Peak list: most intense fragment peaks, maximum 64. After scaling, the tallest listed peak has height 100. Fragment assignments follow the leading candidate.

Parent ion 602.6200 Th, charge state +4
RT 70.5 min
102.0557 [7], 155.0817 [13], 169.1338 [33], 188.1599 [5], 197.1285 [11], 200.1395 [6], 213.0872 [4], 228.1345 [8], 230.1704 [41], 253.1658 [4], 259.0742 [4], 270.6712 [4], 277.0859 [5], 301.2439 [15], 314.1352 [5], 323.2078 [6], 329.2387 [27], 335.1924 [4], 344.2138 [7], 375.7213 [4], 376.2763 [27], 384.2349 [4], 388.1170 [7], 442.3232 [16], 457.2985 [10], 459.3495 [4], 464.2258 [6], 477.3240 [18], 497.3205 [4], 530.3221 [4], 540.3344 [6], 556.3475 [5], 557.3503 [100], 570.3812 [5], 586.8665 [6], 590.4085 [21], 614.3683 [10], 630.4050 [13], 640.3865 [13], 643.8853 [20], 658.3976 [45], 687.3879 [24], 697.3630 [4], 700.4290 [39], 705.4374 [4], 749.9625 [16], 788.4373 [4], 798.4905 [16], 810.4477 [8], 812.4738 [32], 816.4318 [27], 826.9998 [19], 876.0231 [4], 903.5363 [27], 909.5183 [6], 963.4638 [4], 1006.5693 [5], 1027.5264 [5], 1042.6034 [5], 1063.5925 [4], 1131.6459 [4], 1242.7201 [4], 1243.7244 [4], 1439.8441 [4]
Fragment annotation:
376.28 → y1+
477.32 → y2+
590.41 → y3+
705.44 → y4+
903.54 → y6+
530.32 → y7++
586.87 → y8++
643.89 → y9++
700.43 → y10++
749.96 → y11++
798.49 → y12++
827.00 → y13++
329.24 → b1+
442.32 → b2+
557.35 → b3+
658.40 → b4+
812.47 → b6+
909.52 → b7+
344.21 → y4-H2O++
1042.60 → y7-NH3+
640.39 → b4-H2O+
301.24 → a1+
630.41 → a4+
155.08 → int. PG
169.13 → int. PV-CO
197.13 → int. PV
200.14 → int. LN-CO
228.13 → int. LN
314.14 → int. DTP
384.23 → int. NLR
497.32 → int. LNLR
230.17 → whole tag
Assignment: (tmt)-VLDTPGPVLNLRPTDITK(tmt)
Chance of being right: 0.90
Mods: a TMT 6/10/11-plex tag on the N-terminus and a TMT 6/10/11-plex tag on K18
Chemical formula: C103[13C]8H189N25[15N]2O31
Monoisotopic mass: 2406.4252 Da
Precursor mass error: +10.7 ppm
Backbone bonds with an ion: 16 of 17
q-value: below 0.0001
Measured neutral mass: 2406.451 Da
Stretches of unproven order: P13-T14

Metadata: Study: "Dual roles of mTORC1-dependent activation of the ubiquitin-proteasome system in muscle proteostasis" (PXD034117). The specimen is from Mus musculus. Proteolytic enzyme: trypsin. MS instrument: Q Exactive HF.